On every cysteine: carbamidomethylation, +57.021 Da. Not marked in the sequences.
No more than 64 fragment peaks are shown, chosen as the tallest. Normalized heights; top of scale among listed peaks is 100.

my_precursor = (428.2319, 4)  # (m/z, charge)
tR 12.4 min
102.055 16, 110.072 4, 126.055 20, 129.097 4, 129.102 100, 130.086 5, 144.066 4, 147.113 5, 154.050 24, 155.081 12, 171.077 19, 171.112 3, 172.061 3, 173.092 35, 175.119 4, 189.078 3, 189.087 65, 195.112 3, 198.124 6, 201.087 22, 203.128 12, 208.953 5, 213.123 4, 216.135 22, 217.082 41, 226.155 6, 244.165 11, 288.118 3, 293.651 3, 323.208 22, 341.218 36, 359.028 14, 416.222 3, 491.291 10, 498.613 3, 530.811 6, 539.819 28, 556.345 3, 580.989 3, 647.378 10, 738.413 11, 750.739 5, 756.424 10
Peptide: SEAESKPPKAESKPPK [confident, 99%]
Modifications: none
Formula: C74H124N20O26
Monoisotopic mass: 1708.8996 Da
Precursor mass error: -0.6 ppm
Bond coverage: 10 of 15
Residues the ladder does not order: S1-E2, S5-K6, P8-K9, A10-E11, S12-K13
Ions assigned: 102.055 (E immonium), 129.102 (y1-H2O+), 130.086 (y1-NH3+), 147.113 (y1+), 171.112 (y3++), 189.087 (a2+), 217.082 (b2+), 226.155 (y2-H2O+), 244.165 (y2+), 288.118 (b3+), 323.208 (y3-H2O+), 341.218 (y3+), 491.291 (y9++), 498.613 (y14+++), 530.811 (y10-H2O++), 539.819 (y10++), 556.345 (y5+), 647.378 (y12++), 738.413 (y7-H2O+), 756.424 (y7+)

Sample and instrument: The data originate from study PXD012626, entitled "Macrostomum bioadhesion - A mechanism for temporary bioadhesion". The sample analysed here came from Macrostomum lignano. Sample conditions: strain: DV1; material: tail tissue; extract: deglycosylated. Enzymatic digestion was performed using trypsin. Fragmentation was carried out by HCD, with Q Exactive as the instrument.